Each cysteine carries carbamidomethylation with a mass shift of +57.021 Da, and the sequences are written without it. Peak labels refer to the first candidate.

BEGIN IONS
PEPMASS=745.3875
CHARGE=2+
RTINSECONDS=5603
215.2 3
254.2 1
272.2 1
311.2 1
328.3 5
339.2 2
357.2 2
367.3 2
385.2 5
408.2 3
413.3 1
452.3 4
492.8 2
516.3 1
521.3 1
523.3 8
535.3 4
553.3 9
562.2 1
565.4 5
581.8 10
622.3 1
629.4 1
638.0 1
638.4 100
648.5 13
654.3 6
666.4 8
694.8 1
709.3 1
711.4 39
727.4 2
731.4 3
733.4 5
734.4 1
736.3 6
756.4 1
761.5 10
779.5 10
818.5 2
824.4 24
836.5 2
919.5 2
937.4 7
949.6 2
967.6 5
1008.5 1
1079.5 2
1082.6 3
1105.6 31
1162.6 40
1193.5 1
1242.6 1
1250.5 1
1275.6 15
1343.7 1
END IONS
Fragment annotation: y3 +CTK 408.2; y4 +D 523.3; y5 +M 654.3; y6 +G 711.4; y7 +I 824.4; y8 +L 937.4; y10 +PA 1105.6; y11 +G 1162.6; y11 2+ 581.8; y12 +I 1275.6; y12 2+ 638.4; b2 +TI 215.2; b3 +I 328.3; b4 +G 385.2; b6 +PA 553.3; b7 +L 666.4; b8 +I 779.5; b9 +G 836.5; b10 +M 967.6; b11 +D 1082.6; b12 +C 1242.6; b13 +T 1343.7; y8-H2O 919.5; b4-H2O 367.3; b6-H2O 535.3; b7-H2O 648.5; b8-H2O 761.5; b9-H2O 818.5; b10-H2O 949.6; precursor-H2O 2+ 736.3
Ranking:
#1 TIIGPALIGMDCTK	99%
Molecular formula: C64H112N16O20S2
Calculated mass: 1488.7680 Da
Precursor error: -5.1 ppm
Intensity explained: 89%
Bonds covered: 11 of 13
Taxon: Prymnesium parvum
Neutral mass: 1488.760 Da

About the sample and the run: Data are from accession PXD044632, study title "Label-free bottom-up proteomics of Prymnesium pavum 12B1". The sample derives from Prymnesium parvum. The sample: strain: 12B1; material: lyophilized cell pellet; extract: tryptic peptides (urea/SDS lysate). Cleaved with trypsin. Instrument: Orbitrap Fusion; fragmentation: CID. Fragment m/z values are accurate only to about 0.5.